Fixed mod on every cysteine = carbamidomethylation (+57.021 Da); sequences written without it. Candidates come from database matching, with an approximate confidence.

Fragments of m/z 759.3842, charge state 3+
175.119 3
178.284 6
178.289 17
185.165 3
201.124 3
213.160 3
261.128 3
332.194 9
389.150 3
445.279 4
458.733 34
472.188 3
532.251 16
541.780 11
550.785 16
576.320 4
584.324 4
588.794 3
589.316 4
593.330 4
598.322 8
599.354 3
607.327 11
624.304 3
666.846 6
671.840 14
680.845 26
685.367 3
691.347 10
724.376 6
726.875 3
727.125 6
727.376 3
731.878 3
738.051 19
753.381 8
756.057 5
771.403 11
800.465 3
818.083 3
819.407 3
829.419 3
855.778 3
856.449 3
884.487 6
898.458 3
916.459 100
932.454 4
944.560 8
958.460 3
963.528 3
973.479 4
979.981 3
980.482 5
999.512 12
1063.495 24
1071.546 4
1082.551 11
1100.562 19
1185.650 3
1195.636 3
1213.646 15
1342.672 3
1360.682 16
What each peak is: y2-NH3 (201.124), int LM[Oxidation] (261.128), y3 (332.194), y4 (445.279), y8++ (458.733), int PQDM (472.188), y9++ (532.251), b10-H2O++ (541.780), b10++ (550.785), y5 (576.320), y10++ (588.794), b11-H2O++ (598.322), b5 (599.354), b11++ (607.327), b12-H2O++ (671.840), b12++ (680.845), y6 (691.347), parent-CH4SO+++ (738.051), b7 (771.403), y7 (819.407), b8 (884.487), y8 (916.459), b9 (999.512), y9 (1063.495), b10-H2O (1082.551), b10 (1100.562), a11 (1185.650), b11-H2O (1195.636), b11 (1213.646), b12-H2O (1342.672), b12 (1360.682)
First choice: ERLSLGDLDTLM[Oxidation]PQDMINAK
Est. probability: 99%
Molecular formula: C95H162N26O34S2
Calculated mass: 2275.1188 Da
Matched intensity: 75%
Backbone bonds with an ion: 12 of 19
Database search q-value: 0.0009
Source protein: DNA-directed RNA polymerase subunit beta (rpoB, P0A8V4)
Protein positions: 477-496

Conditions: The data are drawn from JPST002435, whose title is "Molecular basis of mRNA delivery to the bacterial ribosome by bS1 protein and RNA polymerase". Source organism: Escherichia coli. Sample conditions: fraction: peptide SEC fraction 8. The proteins were cleaved with trypsin. Acquisition details: instrument Orbitrap Fusion Lumos, fragmentation HCD.